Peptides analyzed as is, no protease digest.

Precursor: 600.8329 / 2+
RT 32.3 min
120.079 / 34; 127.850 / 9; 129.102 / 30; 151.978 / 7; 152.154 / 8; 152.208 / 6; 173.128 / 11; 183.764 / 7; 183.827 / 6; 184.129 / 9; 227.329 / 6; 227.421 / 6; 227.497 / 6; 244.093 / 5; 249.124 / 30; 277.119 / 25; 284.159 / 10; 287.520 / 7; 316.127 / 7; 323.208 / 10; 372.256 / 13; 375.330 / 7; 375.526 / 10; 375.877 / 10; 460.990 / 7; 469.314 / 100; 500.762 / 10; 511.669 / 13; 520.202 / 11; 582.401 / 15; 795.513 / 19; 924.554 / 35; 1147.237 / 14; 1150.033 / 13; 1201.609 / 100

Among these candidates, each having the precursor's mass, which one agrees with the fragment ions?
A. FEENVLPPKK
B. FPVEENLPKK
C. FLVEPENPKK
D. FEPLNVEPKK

A, peptide FEENVLPPKK. The counts of b and y ions that match are 7 for A, 1 for B, 1 for C and 3 for D.

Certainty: 99%
Fragment annotation: {"y3": 372.256, "y4": 469.314, "y5": 582.401, "y7": 795.513, "y8": 924.554, "b2": 277.119, "b4": 520.202, "y1-18": 129.102, "a2": 249.124, "int. EN": 244.093, "int. PPK": 323.208, "imm(F)": 120.079}